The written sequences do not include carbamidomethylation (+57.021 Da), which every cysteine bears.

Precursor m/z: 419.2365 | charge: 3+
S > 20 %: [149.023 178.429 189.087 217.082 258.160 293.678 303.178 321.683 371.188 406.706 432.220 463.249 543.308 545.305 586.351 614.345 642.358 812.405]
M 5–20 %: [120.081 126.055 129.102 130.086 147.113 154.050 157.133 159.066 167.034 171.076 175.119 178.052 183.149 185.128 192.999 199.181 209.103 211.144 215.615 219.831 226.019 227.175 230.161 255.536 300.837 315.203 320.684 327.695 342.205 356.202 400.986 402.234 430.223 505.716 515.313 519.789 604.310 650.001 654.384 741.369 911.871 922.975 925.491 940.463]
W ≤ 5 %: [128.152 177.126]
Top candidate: LRCLAPLEGAR
Chance of being right: 0.99
Could also be: none close
Modifications: only the fixed ones | Calculated monoisotopic mass: 1254.6867 Da | Precursor mass error: +0.8 ppm | Order taken from the database: L1-C3, G9-A10
Peaks accounted for: 642.358 is y6 | 614.345 is b5 | 432.220 is y4 | 321.683 is y6++ | 545.305 is y5 | 586.351 is a5 | 543.308 is b4 | 303.178 is y3 | 430.223 is b3 | 356.202 is b6++ | 175.119 is y1 | 215.615 is b3++ | 515.313 is a4

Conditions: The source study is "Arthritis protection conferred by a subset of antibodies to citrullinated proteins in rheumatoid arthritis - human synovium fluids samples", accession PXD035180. The origin of the sample is Homo sapiens. Experimental condition: material: synovial fluid, immunoprecipitated; clinical group: rheumatoid arthritis. The peptides come from proteins digested with trypsin. Spectra were acquired by HCD fragmentation; the instrument was Orbitrap Fusion Lumos.